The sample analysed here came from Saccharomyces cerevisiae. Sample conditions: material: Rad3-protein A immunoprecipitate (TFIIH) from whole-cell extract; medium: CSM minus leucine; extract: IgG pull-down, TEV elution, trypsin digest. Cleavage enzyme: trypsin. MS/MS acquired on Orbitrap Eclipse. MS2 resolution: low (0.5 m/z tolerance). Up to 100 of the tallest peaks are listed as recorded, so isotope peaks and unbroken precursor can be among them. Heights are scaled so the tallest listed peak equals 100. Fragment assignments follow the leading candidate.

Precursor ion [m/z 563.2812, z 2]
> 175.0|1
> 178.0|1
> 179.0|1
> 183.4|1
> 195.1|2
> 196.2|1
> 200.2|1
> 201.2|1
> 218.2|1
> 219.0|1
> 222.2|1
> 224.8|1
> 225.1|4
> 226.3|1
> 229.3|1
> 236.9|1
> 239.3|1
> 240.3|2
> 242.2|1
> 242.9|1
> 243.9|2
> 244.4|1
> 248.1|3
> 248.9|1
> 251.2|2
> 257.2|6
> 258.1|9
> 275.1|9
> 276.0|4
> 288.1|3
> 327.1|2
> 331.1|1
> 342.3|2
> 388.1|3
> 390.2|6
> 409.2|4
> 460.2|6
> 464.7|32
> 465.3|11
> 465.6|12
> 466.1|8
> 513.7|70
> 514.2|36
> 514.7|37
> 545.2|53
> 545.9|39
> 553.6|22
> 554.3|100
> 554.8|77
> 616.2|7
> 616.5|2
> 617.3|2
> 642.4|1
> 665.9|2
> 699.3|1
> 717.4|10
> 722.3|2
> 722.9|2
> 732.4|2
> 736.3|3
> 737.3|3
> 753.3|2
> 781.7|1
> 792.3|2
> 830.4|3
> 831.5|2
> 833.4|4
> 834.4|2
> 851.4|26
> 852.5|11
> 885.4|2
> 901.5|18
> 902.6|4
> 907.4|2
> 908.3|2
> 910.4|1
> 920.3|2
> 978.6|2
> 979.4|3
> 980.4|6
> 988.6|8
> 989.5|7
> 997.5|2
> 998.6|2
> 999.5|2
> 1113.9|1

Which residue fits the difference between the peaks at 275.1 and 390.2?
The gap comes to 115.1. The residue that fits is aspartate (D), residue mass 115.0.

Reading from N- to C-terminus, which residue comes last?
Lysine, written K.

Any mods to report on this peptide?
No.

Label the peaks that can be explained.
554.3  prec-18^2+
851.4  b8
901.5  y8
852.5  b8 iso1
717.4  y6
258.1  y2-17
275.1  y2
988.6  y9
616.2  y5
390.2  y3
257.2  y2-18
833.4  b8-18
409.2  b4
902.6  y8 iso1
225.1  b2
979.4  b9
736.3  b7
830.4  y7
834.4  b8-18 iso1

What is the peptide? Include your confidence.
1. HSALTPEDQK, probability 0.99

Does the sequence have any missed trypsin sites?
None were missed.